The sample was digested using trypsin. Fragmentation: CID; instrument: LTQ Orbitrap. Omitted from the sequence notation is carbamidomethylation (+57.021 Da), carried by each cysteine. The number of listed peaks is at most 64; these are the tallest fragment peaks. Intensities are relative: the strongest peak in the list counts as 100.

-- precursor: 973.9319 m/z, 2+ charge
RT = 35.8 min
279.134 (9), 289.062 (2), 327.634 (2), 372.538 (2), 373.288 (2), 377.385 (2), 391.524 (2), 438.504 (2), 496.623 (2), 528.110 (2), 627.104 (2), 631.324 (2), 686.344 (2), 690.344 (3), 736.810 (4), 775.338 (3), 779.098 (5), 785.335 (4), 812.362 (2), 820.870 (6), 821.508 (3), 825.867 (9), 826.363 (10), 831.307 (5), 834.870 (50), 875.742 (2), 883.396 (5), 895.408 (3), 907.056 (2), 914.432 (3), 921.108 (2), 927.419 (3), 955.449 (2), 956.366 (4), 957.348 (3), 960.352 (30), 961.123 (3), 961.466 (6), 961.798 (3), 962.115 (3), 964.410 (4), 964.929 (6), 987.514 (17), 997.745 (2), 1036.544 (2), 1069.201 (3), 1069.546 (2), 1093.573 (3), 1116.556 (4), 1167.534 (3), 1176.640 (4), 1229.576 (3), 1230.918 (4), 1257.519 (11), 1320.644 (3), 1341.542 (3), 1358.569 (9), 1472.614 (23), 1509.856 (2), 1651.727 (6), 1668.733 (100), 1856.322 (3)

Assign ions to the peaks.
* 279.134 = y2 +PY
* 690.344 = y6
* 987.514 = y9 +PSI
* 1116.556 = y10 +E
* 831.307 = b7
* 960.352 = b8 +E
* 1257.519 = b11 +PSI
* 1358.569 = b12 +T
* 1472.614 = b13 +N
* 736.810 = b13(2+)
* 785.335 = b14(2+) +P
* 1668.733 = b15 +V
* 834.870 = b15(2+)
* 883.396 = b16(2+) +P
* 1341.542 = b12-NH3
* 825.867 = b15-H2O(2+)
* 826.363 = b15-NH3(2+)
* 964.929 = parent-H2O(2+)

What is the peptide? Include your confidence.
- FGHNEMDEPSITNPVPY: secure, 99%

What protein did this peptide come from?
2-oxoglutarate dehydrogenase E1 component (odhA, P0C601), residues 456 to 472; number of other genes with the same peptide: 3.

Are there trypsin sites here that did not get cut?
No, none.

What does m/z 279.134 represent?
For m/z 279.134, the assignment is y2: the last 2 residues (PY), charge 1+.

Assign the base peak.
The peak at m/z 1668.733 belongs to b15, i.e. the first 15 residues (FGHNEMDEPSITNPV), charge 1+.